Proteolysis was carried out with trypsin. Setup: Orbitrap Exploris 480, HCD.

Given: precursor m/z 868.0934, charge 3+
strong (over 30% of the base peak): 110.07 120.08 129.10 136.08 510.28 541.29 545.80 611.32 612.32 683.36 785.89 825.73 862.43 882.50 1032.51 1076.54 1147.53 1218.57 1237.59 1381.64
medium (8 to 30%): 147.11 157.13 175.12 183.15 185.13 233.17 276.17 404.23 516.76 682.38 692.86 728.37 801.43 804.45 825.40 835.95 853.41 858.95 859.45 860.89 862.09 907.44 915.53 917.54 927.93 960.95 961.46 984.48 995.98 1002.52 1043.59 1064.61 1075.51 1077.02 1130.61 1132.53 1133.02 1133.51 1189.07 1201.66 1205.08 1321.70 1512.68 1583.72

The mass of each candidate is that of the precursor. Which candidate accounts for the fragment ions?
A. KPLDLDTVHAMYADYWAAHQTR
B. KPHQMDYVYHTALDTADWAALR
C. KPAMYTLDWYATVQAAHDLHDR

A - KPLDLDTVHAMYADYWAAHQTR.

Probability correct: 99%
Ion assignments:
110.07  imm(H)
136.08  imm(Y)
175.12  y1
276.17  y2
404.23  y3
510.28  b9++
516.76  y8++
541.29  y4
545.80  b10++
611.32  b11++
612.32  y5
682.38  b6
683.36  y6
692.86  b12++
728.37  b13++
785.89  b14++
860.89  y14++
862.09  prec-H2O+++
862.43  prec-NH3+++
882.50  b8
960.95  y16++
995.98  b17++
1032.51  y8
1132.53  y19++
1147.53  y9
1189.07  y20++
1218.57  y10
1237.59  y21++
1381.64  y11
1512.68  y12
1583.72  y13